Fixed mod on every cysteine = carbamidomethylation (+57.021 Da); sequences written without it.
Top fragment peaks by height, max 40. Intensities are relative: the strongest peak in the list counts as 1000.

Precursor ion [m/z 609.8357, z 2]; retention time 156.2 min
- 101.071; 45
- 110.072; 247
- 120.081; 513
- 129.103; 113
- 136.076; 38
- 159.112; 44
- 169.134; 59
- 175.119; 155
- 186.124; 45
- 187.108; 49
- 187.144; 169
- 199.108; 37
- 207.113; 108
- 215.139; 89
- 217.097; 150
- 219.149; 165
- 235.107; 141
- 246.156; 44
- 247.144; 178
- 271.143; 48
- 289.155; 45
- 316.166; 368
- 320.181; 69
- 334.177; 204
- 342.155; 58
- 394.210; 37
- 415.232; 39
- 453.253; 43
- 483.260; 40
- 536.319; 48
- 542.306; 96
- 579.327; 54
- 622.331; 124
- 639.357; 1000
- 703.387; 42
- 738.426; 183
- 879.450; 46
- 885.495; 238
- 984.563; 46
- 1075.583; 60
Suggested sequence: FSVFVPPQAAR, probability 99%
Modifications: none | Formula: C58H87N15O14 | Calculated monoisotopic mass: 1217.6557 Da | Precursor error: +0.9 ppm | Explained intensity: 75% | Backbone bonds with an ion: 7 of 10 | Taxon: Bordetella bronchiseptica | Order not fixed by the main ion series: F1-S2, P7-A9
Peak labels:
| m/z | ion |
|---|---|
| 175.119 | y1 +R |
| 246.156 | y2 +A |
| 542.306 | y5 +PQA |
| 639.357 | y6 +P |
| 320.181 | y6^2 |
| 738.426 | y7 +V |
| 885.495 | y8 +F |
| 984.563 | y9 +V |
| 235.107 | b2 +FS |
| 334.177 | b3 +V |
| 622.331 | y6-NH3 |
| 217.097 | b2-H2O |
| 316.166 | b3-H2O |
| 207.113 | a2 |
| 159.112 | internal SV-CO |
| 187.108 | internal SV |
| 219.149 | internal VF-CO |
| 247.144 | internal VF |
| 394.210 | internal PPQA |
| 101.071 | Imm-Q |
| 120.081 | Imm-F |

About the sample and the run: The specimen is from Bordetella bronchiseptica. Recorded for this sample: material: cells; medium: Stainer-Scholte medium. The proteins were cleaved with trypsin. The spectra were recorded on Q Exactive.